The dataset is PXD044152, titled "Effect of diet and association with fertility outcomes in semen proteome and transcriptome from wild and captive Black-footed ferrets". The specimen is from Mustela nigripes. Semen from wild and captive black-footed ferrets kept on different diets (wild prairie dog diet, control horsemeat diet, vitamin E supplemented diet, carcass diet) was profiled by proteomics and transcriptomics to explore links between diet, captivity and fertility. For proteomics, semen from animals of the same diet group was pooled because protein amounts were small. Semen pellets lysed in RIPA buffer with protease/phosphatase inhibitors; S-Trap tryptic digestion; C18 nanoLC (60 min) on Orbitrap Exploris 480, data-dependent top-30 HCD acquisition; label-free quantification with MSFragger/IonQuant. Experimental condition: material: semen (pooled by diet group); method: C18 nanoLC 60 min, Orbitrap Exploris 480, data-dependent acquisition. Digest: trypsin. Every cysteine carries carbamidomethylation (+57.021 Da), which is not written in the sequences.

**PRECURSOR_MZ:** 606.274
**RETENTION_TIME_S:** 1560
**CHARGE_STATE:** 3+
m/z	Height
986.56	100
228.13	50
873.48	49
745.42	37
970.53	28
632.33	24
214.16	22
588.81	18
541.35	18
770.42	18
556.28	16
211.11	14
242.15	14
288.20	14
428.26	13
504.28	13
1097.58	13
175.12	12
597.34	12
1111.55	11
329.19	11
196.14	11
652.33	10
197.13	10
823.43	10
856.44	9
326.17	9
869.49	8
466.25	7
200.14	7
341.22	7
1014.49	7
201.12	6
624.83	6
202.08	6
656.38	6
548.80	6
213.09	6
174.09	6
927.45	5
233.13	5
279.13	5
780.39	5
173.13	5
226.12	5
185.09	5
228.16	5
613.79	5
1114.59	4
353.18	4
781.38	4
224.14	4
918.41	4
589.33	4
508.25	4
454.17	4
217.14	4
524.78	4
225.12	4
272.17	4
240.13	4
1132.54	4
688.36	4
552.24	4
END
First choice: NSEM[Oxidation]IDPSFQWHGPR
Assignment confidence: 0.90
Mods: oxidation on M4; Calculated mass: 1815.7999 Da; Explained intensity: 14%; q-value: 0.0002
Interpreted peaks: 174.09 a2+, 175.12 y1+, 202.08 b2+, 272.17 y2+, 329.19 y3+, 466.25 y4+, 556.28 y9++, 613.79 y10++, 652.33 y5+, 780.39 y6+, 927.45 y7+, 1014.49 y8+, 1111.55 y9+